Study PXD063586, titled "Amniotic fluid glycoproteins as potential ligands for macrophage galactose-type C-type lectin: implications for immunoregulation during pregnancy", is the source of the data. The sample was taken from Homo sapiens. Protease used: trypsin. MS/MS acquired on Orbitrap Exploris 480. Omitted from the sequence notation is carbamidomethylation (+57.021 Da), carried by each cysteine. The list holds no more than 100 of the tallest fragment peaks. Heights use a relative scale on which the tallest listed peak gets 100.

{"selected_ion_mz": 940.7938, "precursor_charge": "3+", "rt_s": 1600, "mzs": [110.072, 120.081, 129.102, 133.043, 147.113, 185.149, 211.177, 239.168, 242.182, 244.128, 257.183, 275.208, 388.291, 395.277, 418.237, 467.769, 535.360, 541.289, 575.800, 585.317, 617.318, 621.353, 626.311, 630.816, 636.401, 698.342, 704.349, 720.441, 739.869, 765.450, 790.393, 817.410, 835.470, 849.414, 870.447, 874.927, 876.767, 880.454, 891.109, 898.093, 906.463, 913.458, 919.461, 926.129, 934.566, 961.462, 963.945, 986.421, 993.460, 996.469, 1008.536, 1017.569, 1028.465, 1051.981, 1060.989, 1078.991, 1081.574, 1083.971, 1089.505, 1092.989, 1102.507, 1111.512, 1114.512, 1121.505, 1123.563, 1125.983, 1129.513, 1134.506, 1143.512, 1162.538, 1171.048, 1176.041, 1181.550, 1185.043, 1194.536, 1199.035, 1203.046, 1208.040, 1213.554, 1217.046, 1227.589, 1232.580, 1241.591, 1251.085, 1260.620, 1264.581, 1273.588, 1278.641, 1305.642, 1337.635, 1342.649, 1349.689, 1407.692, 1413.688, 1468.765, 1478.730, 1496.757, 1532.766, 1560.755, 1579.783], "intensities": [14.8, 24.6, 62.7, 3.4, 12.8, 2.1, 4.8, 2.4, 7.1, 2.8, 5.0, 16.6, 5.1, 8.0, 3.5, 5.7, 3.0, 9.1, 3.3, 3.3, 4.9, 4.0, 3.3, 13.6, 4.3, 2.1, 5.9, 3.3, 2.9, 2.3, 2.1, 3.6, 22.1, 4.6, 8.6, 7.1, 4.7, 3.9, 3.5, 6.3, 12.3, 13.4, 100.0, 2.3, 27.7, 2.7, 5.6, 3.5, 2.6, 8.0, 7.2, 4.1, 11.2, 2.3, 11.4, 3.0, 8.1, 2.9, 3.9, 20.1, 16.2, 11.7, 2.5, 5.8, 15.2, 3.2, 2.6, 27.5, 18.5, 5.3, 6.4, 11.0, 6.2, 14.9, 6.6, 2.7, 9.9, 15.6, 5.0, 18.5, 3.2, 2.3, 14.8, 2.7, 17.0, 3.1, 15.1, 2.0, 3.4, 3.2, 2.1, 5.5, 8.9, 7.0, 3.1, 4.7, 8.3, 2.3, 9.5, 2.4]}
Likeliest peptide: (+26.02)-LVRPEVDVM(+15.99)CTAFHDNEETFLKK
Confidence: tentative
Close rivals: nothing close
Observed mass: 2819.360 Da
Fragment assignments: imm H = 110.072 | imm F = 120.081 | y1-H2O = 129.102 | imm C(cam) = 133.043 | y1 = 147.113 | y2 = 275.208 | y3 = 388.291 | b3 = 395.277 | b7^2 = 418.237 | b8^2 = 467.769 | y4 = 535.360 | b9^2 = 541.289 | y10^2 = 630.816 | y5 = 636.401 | b12-H2O^2 = 698.342 | y11^2 = 704.349 | b6 = 720.441 | y12^2 = 739.869 | y6 = 765.450 | y13^2 = 790.393 | b7 = 835.470 | b14^2 = 849.414 | precursor-CH4SO^3 = 919.461 | y16-CH4SO^2 = 961.462 | b16^2 = 963.945 | y16^2 = 993.460 | y8 = 1008.536 | b9-CH4SO = 1017.569 | b17^2 = 1028.465 | b9 = 1081.574 | b18^2 = 1092.989 | y9 = 1123.563 | b19-H2O^2 = 1134.506 | b19^2 = 1143.512 | y20-CH4SO^2 = 1181.550 | b20-H2O^2 = 1208.040 | y20^2 = 1213.554 | b20^2 = 1217.046 | b10 = 1241.591 | y10 = 1260.620 | b21-H2O^2 = 1264.581 | b21^2 = 1273.588 | b22^2 = 1337.635 | b11 = 1342.649 | b12-CH4SO = 1349.689 | y11 = 1407.692 | b12 = 1413.688 | y12 = 1478.730 | b13-CH4SO = 1496.757 | a13 = 1532.766 | b13 = 1560.755 | y13 = 1579.783